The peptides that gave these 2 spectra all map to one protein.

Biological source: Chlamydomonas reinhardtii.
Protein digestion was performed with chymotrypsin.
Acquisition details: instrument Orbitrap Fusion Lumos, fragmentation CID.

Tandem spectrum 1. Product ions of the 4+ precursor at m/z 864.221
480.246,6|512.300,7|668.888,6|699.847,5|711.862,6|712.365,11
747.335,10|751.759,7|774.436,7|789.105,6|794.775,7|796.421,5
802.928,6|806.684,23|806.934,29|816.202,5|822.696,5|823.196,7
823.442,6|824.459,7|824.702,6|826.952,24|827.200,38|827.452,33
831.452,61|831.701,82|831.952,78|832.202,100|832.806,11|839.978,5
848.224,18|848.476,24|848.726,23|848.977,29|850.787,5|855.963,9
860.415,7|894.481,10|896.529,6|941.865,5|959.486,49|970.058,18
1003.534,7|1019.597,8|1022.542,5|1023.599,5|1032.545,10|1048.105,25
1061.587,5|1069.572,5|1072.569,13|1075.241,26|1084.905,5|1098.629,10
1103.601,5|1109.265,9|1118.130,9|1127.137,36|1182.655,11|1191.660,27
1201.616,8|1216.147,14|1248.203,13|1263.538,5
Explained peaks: {"b8++": 480.246, "y10++": 512.300, "y14++": 668.888, "b13-H2O++": 699.847, "b6": 747.335, "y23+++": 751.759, "y24+++": 794.775, "b7-CH4SO": 796.421, "y32++++": 832.202, "y17++": 839.978, "prec-CH4SO++++": 848.224, "prec-CH4SO++++ iso1": 848.476, "prec-CH4SO++++ iso2": 848.726, "prec-CH4SO++++ iso3": 848.977, "b7": 860.415, "b25+++": 894.481, "y18++": 896.529, "b8": 959.486, "y19++": 970.058, "b29+++": 1003.534, "y20++": 1019.597, "y10": 1023.599, "b30+++": 1032.545, "y21++": 1048.105, "b9": 1072.569, "b31+++": 1075.241, "y22++": 1098.629, "y32+++": 1109.265, "y23-H2O++": 1118.130, "y23++": 1127.137, "y24-H2O++": 1182.655, "y24++": 1191.660, "b10": 1201.616, "b23++": 1216.147, "y25++": 1248.203}
Match: KEM[Oxidation]NIDLVIEGTGVFIDKVGAGKHIQAGASKVL 0.99

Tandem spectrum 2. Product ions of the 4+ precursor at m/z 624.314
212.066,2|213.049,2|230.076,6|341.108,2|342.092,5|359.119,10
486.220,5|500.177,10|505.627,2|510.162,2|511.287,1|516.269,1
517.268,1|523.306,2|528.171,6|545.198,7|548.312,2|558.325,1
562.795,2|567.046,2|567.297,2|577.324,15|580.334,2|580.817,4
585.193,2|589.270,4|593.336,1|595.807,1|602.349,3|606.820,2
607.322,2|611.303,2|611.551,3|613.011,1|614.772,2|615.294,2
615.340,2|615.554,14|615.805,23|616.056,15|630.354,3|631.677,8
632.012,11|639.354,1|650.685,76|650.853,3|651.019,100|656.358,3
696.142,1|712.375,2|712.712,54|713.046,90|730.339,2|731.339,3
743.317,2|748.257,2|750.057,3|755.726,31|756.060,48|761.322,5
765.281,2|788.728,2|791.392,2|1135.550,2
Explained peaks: {"b2-H2O": 212.066, "b2-NH3": 213.049, "b2": 230.076, "b3-H2O": 341.108, "b3-NH3": 342.092, "b3": 359.119, "y13+++": 505.627, "y9++": 523.306, "b4-NH3": 528.171, "b4": 545.198, "y14+++": 548.312, "y19++++": 567.046, "y19++++ iso1": 567.297, "y15+++": 577.324, "y10++": 580.817, "b5-NH3": 585.193, "y11++": 630.354, "y16+++": 631.677, "y16+++ iso1": 632.012, "y17+++": 650.685, "y17+++ iso1": 651.019, "y18+++": 712.712, "y18+++ iso1": 713.046, "b6-NH3": 748.257, "y19+++": 755.726, "y19+++ iso1": 756.060, "b6": 765.281}
Match: DNEWGYSQRVVDLAEVTAKKW 0.99

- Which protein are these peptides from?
  Glyceraldehyde-3-phosphate dehydrogenase A, chloroplastic (GAPA, P50362).

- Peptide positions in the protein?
  KEMNIDLVIEGTGVFIDKVGAGKHIQAGASKVL (124-156), DNEWGYSQRVVDLAEVTAKKW (352-372).

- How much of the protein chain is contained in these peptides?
  Covered residues: 54/374 (14%).